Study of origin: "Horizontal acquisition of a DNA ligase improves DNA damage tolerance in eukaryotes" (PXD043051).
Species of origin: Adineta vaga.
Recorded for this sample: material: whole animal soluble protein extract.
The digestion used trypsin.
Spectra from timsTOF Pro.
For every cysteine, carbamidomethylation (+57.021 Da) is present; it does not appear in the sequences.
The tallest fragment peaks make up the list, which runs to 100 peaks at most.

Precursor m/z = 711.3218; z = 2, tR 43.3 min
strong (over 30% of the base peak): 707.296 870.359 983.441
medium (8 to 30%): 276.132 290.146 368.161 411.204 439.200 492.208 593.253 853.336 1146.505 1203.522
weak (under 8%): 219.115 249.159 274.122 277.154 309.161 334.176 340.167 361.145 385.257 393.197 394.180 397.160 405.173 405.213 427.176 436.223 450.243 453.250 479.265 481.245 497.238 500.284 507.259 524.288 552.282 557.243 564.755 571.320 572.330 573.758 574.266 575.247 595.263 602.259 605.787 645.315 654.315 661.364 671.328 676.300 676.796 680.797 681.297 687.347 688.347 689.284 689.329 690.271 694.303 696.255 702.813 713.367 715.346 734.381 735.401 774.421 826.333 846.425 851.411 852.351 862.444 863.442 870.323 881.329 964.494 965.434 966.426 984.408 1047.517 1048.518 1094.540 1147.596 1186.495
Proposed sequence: AFGYIYNTSDDR
Reliability: confident, 99%
Modifications: none | Calculated monoisotopic mass: 1420.6259 Da | Error: +2.2 ppm | Intensity explained: 79% | Bond coverage: 9 of 11 | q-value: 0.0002 | Measured neutral mass: 1420.629 Da | Order taken from the database: A1-F2, D11-R12
Interpreted peaks: 219.115: b2; 249.159: int(YI-CO); 276.132: b3; 277.154: int(YI); 290.146: y2; 334.176: int(GYI); 368.161: int(FGY); 405.173: y3; 411.204: a4; 439.200: b4; 481.245: int(FGYI); 492.208: y4; 497.238: int(GYIY); 524.288: a5; 552.282: b5; 564.755: y9-H2O++; 573.758: y9++; 575.247: y5-H2O; 593.253: y5; 687.347: a6; 689.284: y6-H2O; 690.271: y6-NH3; 702.813: parent-NH3++; 707.296: y6; 715.346: b6; 852.351: y7-H2O; 853.336: y7-NH3; 870.359: y7; 965.434: y8-H2O; 966.426: y8-NH3; 983.441: y8; 1146.505: y9; 1186.495: y10-NH3; 1203.522: y10